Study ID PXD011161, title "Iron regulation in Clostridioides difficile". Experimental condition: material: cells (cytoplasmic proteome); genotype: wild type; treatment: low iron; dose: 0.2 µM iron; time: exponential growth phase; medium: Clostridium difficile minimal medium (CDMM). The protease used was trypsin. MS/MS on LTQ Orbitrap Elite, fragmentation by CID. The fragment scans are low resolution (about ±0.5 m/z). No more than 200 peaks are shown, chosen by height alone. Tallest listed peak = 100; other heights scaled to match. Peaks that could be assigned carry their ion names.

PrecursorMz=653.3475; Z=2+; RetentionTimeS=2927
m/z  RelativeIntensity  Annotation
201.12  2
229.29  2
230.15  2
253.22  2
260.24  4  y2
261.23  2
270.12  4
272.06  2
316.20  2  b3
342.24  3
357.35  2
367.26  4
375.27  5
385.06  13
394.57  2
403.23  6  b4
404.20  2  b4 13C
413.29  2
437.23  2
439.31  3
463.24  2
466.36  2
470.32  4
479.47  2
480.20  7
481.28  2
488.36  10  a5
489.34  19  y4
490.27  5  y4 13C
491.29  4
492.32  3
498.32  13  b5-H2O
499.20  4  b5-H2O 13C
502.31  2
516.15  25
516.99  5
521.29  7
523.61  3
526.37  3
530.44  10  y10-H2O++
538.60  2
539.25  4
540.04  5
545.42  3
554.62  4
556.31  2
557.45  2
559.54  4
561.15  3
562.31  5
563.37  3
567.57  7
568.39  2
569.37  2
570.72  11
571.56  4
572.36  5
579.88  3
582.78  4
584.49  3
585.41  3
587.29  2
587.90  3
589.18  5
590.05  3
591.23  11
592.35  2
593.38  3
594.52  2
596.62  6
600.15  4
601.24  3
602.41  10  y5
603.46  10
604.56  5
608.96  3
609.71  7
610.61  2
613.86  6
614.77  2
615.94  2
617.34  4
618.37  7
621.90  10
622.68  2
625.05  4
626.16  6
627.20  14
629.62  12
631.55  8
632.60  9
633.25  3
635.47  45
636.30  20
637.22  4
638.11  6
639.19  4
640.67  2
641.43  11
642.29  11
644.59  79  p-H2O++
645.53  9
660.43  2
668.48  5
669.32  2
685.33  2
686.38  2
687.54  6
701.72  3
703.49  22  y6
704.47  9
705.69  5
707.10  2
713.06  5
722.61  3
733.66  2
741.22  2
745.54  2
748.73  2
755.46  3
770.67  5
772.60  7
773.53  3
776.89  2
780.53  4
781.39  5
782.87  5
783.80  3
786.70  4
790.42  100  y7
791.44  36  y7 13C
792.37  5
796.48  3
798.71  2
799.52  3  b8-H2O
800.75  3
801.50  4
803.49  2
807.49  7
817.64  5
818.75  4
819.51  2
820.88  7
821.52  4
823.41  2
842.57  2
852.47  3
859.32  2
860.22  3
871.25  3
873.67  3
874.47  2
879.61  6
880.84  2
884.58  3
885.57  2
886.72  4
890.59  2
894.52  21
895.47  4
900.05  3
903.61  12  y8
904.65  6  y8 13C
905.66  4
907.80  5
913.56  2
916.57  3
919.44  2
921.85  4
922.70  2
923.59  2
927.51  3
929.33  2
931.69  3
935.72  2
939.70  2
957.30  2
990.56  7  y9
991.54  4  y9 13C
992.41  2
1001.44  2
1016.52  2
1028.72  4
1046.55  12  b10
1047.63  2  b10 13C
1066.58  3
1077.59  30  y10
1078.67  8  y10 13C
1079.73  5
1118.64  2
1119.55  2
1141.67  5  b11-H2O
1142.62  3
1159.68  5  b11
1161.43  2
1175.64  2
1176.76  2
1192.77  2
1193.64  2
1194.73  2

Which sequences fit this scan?
IDSSISTLNDIK
Chance of being right: 99%
Could also be: none in contention

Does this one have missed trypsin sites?
No site was missed.

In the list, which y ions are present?
y2, y4, y5, y6, y7, y8, y9 and y10.

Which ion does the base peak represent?
Peak m/z 790.42 -> y7: the last 7 residues (STLNDIK), charge 1+.

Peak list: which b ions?
b3, b4, b10 and b11.